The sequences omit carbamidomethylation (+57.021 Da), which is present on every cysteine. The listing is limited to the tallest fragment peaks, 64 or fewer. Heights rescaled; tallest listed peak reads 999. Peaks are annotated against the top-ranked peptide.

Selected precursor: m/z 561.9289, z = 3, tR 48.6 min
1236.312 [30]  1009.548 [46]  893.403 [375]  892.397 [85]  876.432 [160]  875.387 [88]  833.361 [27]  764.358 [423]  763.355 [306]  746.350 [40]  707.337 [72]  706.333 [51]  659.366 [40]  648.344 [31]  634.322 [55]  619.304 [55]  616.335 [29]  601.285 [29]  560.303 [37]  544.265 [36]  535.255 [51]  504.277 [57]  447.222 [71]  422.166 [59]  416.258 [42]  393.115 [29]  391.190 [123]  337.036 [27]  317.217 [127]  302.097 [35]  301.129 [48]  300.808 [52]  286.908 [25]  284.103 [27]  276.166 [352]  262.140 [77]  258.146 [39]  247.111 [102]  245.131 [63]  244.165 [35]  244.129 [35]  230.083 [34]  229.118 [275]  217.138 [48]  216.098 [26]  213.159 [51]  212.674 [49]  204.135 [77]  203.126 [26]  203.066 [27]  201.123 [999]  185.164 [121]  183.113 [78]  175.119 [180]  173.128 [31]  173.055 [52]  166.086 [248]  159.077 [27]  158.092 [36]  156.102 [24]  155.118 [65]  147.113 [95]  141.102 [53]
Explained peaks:
147.113 → y1
244.129 → y2-H2O
262.140 → y2
301.129 → b2
422.166 → y3
535.255 → y4
634.322 → y5
Candidate: YHYKEEAEVICDK (90%)
Modifications: only the fixed ones
Monoisotopic mass: 1682.7610 Da
Precursor error: +2.3 ppm
Matched intensity: 7%
Bond coverage: 6 of 12
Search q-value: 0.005
From protein: N-acylneuraminate-9-phosphatase (Nanp, Q5M969)
Location: 39-51
Precursor neutral mass: 1682.765 Da
Probably mixed in: DLEGSDIDTR (2+, m/z 560.76): y1 175.119, b2 229.118, y2 276.166, y3 391.190, y4 504.277, y5 619.304, y6 706.333, y7 763.355, y8 892.397

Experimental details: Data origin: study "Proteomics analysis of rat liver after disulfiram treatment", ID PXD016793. Sample origin: Rattus norvegicus. The sample: strain: Sprague-Dawley; material: liver; treatment: disulfiram; dose: 100 mg/kg body weight; medium: standard diet; time: 12 weeks. The protease here was trypsin. Mass spectrometer: Q Exactive. Fragmentation method: HCD.